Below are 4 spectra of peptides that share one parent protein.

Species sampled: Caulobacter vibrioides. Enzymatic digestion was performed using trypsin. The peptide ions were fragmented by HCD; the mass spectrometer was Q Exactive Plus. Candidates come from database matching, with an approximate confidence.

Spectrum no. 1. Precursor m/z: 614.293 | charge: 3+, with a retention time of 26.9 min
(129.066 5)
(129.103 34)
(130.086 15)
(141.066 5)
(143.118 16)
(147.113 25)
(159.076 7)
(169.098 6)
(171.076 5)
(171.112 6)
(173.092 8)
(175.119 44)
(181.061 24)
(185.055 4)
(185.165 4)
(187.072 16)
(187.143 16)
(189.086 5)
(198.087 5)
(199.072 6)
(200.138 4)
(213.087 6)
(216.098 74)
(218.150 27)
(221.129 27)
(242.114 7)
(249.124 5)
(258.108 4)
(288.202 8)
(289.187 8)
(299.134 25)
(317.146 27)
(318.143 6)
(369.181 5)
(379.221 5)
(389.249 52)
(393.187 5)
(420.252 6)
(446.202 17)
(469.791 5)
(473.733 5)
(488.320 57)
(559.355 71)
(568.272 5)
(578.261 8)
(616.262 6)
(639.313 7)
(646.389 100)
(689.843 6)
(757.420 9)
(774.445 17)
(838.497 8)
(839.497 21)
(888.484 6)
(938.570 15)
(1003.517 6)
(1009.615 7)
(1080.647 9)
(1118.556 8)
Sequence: SQTFSTADDNQSAVTIR
How sure: confident
Peak annotations: {"y1": 175.12, "y2": 288.20, "y3": 389.25, "y4": 488.32, "y5": 559.36, "y6": 646.39, "y7": 774.45, "y8": 888.48, "y9": 1003.52, "b2": 216.10, "b3": 317.15, "y7-NH3": 757.42, "b2-H2O": 198.09, "b2-NH3": 199.07, "b3-H2O": 299.13, "b4-H2O": 446.20, "internal SA-H2O": 141.07, "internal AV-CO": 143.12, "internal SA": 159.08, "internal ST-H2O": 171.08, "internal AV": 171.11, "internal TA": 173.09, "internal AD": 187.07, "internal ST": 189.09, "internal TF-CO": 221.13, "internal TF": 249.12}

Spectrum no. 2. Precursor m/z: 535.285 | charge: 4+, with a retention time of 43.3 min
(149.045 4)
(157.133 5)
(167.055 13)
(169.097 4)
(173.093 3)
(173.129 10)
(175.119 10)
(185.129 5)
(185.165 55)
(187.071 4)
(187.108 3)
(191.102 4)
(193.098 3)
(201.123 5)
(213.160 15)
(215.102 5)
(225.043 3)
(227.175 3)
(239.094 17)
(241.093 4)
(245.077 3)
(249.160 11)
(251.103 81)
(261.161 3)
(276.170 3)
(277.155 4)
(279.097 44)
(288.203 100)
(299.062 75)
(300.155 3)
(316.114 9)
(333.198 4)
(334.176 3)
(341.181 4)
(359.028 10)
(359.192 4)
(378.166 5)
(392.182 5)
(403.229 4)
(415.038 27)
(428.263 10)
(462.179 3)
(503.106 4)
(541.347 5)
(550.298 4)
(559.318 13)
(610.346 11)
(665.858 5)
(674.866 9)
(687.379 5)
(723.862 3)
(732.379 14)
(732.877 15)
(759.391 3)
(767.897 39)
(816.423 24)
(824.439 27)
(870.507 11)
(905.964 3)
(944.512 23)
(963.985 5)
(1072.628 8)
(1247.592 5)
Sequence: IVDYLADEFKKEQGVDLR
How sure: confident
Peak annotations: {"y1": 175.12, "y2": 288.20, "y3": 403.23, "y5": 559.32, "y6": 687.38, "y7": 816.42, "y8": 944.51, "y10++": 610.35, "y11++": 674.87, "y12++": 732.38, "y13++": 767.90, "y14++": 824.44, "y15++": 905.96, "b2": 213.16, "y11-H2O++": 665.86, "y12-NH3++": 723.86, "y13-NH3++": 759.39, "a2": 185.17, "internal LA-CO": 157.13, "internal LA": 185.13, "internal AD": 187.07, "internal VD-CO": 187.11, "internal VD": 215.10, "internal DE": 245.08, "internal YL-CO": 249.16, "internal DY-CO": 251.10, "internal FK": 276.17, "internal YL": 277.16, "internal DY": 279.10, "internal LAD": 300.16, "internal ADE": 316.11, "internal VDY": 378.17, "internal DYL": 392.18, "y12++ 13C": 732.88}

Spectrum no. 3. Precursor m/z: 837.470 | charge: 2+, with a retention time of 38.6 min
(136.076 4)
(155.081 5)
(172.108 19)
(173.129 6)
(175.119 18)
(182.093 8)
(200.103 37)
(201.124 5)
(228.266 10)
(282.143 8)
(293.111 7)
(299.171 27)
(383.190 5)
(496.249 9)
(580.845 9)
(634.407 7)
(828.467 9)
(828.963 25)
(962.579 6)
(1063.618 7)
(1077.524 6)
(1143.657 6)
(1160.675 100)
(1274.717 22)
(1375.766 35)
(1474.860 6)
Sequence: QAVTNPTNTLFAIKR
How sure: confident
Peak annotations: {"y1": 175.12, "y5": 634.41, "y8": 962.58, "y9": 1063.62, "y10": 1160.68, "y10++": 580.85, "y11": 1274.72, "y12": 1375.77, "y13": 1474.86, "b2": 200.10, "b3": 299.17, "y10-NH3": 1143.66, "b2-H2O": 182.09, "b3-NH3": 282.14, "b4-NH3": 383.19, "b5-H2O": 496.25, "a2": 172.11, "precursor-H2O++": 828.47, "precursor-NH3++": 828.96, "internal VT-CO": 173.13, "internal VT": 201.12}

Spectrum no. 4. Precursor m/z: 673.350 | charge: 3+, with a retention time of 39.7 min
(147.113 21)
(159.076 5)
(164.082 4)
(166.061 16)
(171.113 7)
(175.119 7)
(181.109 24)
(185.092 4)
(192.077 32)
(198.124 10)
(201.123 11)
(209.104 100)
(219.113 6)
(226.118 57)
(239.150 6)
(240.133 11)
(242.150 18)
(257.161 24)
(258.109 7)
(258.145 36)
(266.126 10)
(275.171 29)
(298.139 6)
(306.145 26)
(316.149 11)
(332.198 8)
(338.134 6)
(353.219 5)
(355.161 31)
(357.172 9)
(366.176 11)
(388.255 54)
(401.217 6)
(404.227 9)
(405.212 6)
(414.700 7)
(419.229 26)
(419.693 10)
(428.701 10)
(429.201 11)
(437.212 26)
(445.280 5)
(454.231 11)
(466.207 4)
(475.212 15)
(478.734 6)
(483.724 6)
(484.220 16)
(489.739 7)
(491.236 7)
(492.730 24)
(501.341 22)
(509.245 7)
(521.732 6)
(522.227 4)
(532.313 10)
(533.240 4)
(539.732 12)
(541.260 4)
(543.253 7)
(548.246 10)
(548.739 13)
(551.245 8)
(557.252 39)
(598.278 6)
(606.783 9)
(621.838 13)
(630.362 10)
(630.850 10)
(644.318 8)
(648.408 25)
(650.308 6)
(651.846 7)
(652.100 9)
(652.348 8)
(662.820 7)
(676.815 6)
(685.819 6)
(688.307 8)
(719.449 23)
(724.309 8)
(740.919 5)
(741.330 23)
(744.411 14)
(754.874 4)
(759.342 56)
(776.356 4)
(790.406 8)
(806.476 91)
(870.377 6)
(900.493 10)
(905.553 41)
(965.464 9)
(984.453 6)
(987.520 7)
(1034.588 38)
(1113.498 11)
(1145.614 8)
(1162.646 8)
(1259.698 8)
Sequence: AHGKDYSPQEVSAFILQK
How sure: confident
Peak annotations: {"y1": 147.11, "y2": 275.17, "y3": 388.26, "y4": 501.34, "y5": 648.41, "y6": 719.45, "y7": 806.48, "y8": 905.55, "y9": 1034.59, "y10": 1162.65, "y11": 1259.70, "b2": 209.10, "b3": 266.13, "b5": 509.25, "b7": 759.34, "b8++": 428.70, "b9": 984.45, "b9++": 492.73, "b10": 1113.50, "b10++": 557.25, "b11++": 606.78, "b12++": 650.31, "b13++": 685.82, "y2-H2O": 257.16, "y2-NH3": 258.15, "y10-NH3": 1145.61, "y11-NH3++": 621.84, "b5-H2O": 491.24, "b7-H2O": 741.33, "b8-H2O++": 419.69, "b9-H2O++": 483.72, "b9-NH3++": 484.22, "b10-H2O++": 548.25, "b10-NH3++": 548.74, "b11-NH3++": 598.28, "b13-H2O++": 676.82, "a2": 181.11, "internal SA": 159.08, "internal SP": 185.09, "internal PQ-CO": 198.12, "internal AF": 219.11, "internal PQ": 226.12, "internal LQ": 242.15, "internal QE": 258.11, "internal EVS-H2O": 298.14, "internal SAF": 306.15, "internal EVS": 316.15, "internal AFI": 332.20, "internal PQE": 355.16, "internal VSAF": 405.21, "internal SAFI": 419.23, "internal AFIL": 445.28, "internal PQEV": 454.23, "internal PQEVS": 541.26}

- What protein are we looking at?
  Chaperone protein DnaK (dnaK, P20442).

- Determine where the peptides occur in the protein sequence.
  QAVTNPTNTLFAIKR (57-71), AHGKDYSPQEVSAFILQK (105-122), IVDYLADEFKKEQGVDLR (231-248), SQTFSTADDNQSAVTIR (418-434).

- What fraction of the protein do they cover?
  The coverage comes to 68 of 631 residues, or 11%.